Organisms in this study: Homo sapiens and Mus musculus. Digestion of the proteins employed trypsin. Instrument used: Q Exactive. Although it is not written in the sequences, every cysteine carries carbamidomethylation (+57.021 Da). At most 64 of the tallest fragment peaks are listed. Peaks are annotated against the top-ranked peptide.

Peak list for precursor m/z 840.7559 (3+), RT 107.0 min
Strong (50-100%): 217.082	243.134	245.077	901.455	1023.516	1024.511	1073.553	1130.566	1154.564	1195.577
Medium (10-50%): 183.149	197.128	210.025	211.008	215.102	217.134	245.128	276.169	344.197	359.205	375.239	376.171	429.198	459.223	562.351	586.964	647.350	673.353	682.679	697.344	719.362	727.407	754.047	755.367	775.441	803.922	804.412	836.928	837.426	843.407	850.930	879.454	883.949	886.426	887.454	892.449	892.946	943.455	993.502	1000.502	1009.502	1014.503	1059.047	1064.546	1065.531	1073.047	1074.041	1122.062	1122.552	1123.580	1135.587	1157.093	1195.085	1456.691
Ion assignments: y2-18 at 243.134 | b2 at 276.169 | int PFV at 344.197 | b3 at 375.239 | y3 at 376.171 | int PFVD at 459.223 | b6 at 647.350 | b14^2 at 697.344 | y6 at 719.362 | y15-18^2 at 755.367 | b7 at 775.441 | b17^2 at 850.930 | b18-18^2 at 892.449 | b18-17^2 at 892.946 | b18^2 at 901.455 | b9 at 993.502 | y9 at 1014.503 | b20^2 at 1023.516 | b10 at 1064.546 | b21^2 at 1073.047 | b21^2+i at 1073.553 | b22-17^2 at 1122.062 | b22^2 at 1130.566 | b11 at 1135.587 | b23^2 at 1195.085 | b23^2+i at 1195.577 | y14 at 1456.691
Interpretation: KFVSGQKSMAASGNLGHTPFVDEL
Estimated probability: 99%
Modifications: none
Formula: C111H174N30O35S
Theoretical neutral mass: 2519.2479 Da
Precursor error: -0.8 ppm
Backbone bonds with an ion: 15 of 23
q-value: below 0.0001